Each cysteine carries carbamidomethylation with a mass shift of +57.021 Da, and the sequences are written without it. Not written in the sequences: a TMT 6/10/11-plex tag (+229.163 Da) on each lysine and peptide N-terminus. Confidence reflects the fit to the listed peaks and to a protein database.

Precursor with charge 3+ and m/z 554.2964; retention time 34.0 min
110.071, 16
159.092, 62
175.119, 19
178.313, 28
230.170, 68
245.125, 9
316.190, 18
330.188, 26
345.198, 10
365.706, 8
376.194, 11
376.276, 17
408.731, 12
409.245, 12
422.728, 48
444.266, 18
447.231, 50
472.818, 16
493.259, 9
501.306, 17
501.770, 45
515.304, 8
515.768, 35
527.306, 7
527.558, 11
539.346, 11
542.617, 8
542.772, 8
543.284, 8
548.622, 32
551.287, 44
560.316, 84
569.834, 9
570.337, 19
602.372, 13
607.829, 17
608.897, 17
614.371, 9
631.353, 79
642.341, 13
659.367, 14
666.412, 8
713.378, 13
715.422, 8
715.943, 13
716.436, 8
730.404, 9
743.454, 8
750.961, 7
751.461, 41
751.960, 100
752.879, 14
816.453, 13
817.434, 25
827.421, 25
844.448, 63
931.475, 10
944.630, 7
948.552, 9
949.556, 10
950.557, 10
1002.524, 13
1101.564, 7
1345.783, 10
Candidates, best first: {"RGSEANWALANSR": 0.99}
Mass error: +1.8 ppm | Share of listed intensity explained: 57% | Cleavages seen: 8 of 12 | Precursor neutral mass: 1659.867 Da | Residues the ladder does not order: R1-E4, N11-S12
Ion assignments: imm W at 159.092; y1 at 175.119; tag ion at 230.170; y2-NH3 at 245.125; b4^2+ at 330.188; b5^2+ at 365.706; y3 at 376.194; b6^2+ at 422.728; y4 at 447.231; b7^2+ at 515.768; b8-NH3^2+ at 542.772; y5-NH3 at 543.284; precursor-NH3^3+ at 548.622; b8^2+ at 551.287; y5 at 560.316; b9^2+ at 607.829; y6 at 631.353; b4-NH3 at 642.341; b4 at 659.367; b5-NH3 at 713.378; b5 at 730.404; a6 at 816.453; y7 at 817.434; b6-NH3 at 827.421; b6 at 844.448; y8 at 931.475; b8 at 1101.564
Probable second peptide in the scan: VDAVTPNKK/3 at m/z 553.69, with y1 at 376.276; b2 at 444.266; b3 at 515.304; b4 at 614.371; b5 at 715.422; y4 at 944.630

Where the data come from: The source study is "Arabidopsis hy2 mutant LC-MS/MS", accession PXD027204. The sample comes from Arabidopsis thaliana. Recorded for this sample: strain: Col-4; material: seedlings; genotype: wild type; medium: half-strength Murashige and Skoog, 1% sucrose, agar; fraction: 5. Protein digestion was performed with trypsin. Instrument = Orbitrap Fusion Lumos; fragmentation = HCD.